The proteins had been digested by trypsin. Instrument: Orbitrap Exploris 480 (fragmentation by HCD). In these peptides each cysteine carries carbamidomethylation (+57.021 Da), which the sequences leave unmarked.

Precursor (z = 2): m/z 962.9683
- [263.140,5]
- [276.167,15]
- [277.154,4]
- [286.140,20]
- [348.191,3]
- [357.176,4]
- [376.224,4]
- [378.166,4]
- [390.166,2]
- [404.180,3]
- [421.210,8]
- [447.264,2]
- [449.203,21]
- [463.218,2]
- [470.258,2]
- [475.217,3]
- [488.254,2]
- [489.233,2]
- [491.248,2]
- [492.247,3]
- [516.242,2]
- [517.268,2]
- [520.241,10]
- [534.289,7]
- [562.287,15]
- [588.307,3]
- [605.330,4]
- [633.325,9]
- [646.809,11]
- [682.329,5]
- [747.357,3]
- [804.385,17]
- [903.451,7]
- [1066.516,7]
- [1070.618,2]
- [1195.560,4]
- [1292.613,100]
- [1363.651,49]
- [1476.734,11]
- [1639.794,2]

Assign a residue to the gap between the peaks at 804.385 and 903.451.
The step is 99.066; valine (V) has residue mass 99.068 and matches it.

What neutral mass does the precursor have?
By the relation M = (m/z − 1.00728) × 2, M is 1923.922 Da.

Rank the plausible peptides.
- ADVYIAPEYVGGGELDTR - 99%

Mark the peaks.
263.14 (internal VY); 276.17 (y2+); 277.15 (internal YI); 286.14 (b3+); 348.19 (internal YIA); 357.18 (internal GGEL); 376.22 (internal VYI); 378.17 (internal DVY); 390.17 (internal PEY); 421.21 (a4+); 447.26 (internal VYIA); 449.20 (b4+); 489.23 (internal PEYV); 491.25 (internal DVYI); 534.29 (a5+); 562.29 (b5+); 605.33 (a6+); 633.33 (b6+); 646.81 (y12++); 682.33 (y13++); 747.36 (y7+); 804.39 (y8+); 903.45 (y9+); 1066.52 (y10+); 1195.56 (y11+); 1292.61 (b13+); 1363.65 (y13+); 1476.73 (y14+); 1639.79 (y15+)

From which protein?
Protein kinase domain protein (MXAN_2077, Q1DAL7), residues 219 to 236.

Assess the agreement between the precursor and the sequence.
Theoretical m/z 962.9680; mass error +0.3 ppm.